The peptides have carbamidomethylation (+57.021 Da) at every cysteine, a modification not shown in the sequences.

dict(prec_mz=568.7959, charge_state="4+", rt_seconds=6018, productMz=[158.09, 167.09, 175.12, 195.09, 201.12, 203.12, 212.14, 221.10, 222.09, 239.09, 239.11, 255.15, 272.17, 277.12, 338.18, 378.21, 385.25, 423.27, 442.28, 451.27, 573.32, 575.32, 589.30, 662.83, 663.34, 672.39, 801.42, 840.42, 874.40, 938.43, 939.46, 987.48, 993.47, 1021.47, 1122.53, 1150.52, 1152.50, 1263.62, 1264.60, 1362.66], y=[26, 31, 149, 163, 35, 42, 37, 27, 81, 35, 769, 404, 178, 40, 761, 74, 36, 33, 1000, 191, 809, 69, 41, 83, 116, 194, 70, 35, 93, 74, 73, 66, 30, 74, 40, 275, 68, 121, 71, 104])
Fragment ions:
175.12	y1
272.17	y2
385.25	y3
442.28	y4
573.32	y5
672.39	y6
801.42	y7
239.11	b2
338.18	b3
451.27	b4
663.34	b6
589.30	b11^2
662.83	b12^2
158.09	y1-NH3
255.15	y2-NH3
221.10	b2-H2O
423.27	a4
277.12	internal-FE
Peptide call: THVLPDGSRDVFFEVMGLPR, probability 0.99
Mods: none
Molecular formula: C102H158N28O29S
Precursor error: +3.3 ppm
Cleavages seen: 13 of 19
Protein: pyruvate carboxylase (BN1205_032410, V4YQK1)
Protein positions: 1279-1298
Stretches of unproven order: T1-H2, P5-D6, G7-V11

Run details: The sample under study is from Toxoplasma gondii RH. Sample conditions: strain: RH; material: tachyzoites (purified from human foreskin fibroblasts); treatment: biotin 160 µM; time: 18 h; medium: D10 medium on human foreskin fibroblasts; extract: streptavidin pull-down of biotinylated proteins, on-bead trypsin digest. Digestion was done with trypsin. Note that the instrument was Q Exactive.